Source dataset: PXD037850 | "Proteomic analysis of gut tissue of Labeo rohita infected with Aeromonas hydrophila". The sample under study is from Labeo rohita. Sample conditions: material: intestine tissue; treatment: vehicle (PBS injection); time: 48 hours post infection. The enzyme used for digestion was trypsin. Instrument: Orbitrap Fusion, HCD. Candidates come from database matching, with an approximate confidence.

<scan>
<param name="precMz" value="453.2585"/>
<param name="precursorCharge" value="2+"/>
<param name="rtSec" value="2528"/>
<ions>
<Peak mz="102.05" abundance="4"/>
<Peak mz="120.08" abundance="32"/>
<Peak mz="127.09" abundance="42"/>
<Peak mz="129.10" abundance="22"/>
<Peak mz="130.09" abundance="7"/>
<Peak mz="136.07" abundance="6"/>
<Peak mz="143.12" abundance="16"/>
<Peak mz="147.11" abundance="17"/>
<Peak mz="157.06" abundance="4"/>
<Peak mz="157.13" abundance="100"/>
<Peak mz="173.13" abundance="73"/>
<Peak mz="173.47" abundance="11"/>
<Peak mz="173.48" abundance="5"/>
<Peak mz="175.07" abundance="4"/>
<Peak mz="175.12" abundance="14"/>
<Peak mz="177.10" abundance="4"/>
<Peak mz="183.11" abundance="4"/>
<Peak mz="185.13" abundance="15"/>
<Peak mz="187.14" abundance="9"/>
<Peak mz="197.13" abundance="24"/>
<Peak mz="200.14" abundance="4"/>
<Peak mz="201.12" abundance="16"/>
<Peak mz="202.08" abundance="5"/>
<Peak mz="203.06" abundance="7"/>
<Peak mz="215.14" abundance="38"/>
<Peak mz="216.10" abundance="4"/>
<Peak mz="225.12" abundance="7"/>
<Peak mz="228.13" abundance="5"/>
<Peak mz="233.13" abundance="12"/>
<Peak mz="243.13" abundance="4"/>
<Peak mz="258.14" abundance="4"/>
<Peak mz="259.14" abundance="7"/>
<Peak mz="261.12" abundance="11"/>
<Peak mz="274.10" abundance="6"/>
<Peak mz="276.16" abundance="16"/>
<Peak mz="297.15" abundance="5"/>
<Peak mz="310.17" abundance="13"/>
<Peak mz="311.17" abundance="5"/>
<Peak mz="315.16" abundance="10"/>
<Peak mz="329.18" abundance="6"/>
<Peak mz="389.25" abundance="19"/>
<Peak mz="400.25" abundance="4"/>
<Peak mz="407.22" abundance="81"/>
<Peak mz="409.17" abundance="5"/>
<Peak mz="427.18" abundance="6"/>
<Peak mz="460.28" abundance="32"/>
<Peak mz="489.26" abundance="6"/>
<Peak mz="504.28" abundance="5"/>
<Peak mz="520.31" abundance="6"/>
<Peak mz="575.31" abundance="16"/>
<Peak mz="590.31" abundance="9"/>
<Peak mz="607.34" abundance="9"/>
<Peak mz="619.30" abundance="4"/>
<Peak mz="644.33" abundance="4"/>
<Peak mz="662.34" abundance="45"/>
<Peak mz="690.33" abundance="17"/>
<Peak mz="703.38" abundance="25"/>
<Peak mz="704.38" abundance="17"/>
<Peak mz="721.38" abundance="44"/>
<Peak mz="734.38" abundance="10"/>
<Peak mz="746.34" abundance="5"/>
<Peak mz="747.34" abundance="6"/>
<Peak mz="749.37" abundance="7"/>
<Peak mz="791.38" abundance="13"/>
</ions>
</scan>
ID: AINSLPYK
Estimated probability: 99%
PTMs: none
Formula: C42H68N10O12
Precursor error: +0.7 ppm
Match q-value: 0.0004
Precursor neutral mass: 904.502 Da
Fragment ions: y1-H2O+ at 129.10; y1-NH3+ at 130.09; immonium Y at 136.07; y1+ at 147.11; a2+ at 157.13; b2+ at 185.13; int(INS-H2O) at 297.15; y2+ at 310.17; int(INS) at 315.16; y3+ at 407.22; y4+ at 520.31; y5-NH3+ at 590.31; y5+ at 607.34; y6+ at 721.38
Probable co-eluting peptide: LTADDLTR, charge 2, m/z 452.74; its peaks: y1+ at 175.12; b2+ at 215.14; y2+ at 276.16; y3+ at 389.25; y4+ at 504.28; y5+ at 619.30; y6+ at 690.33; y7+ at 791.38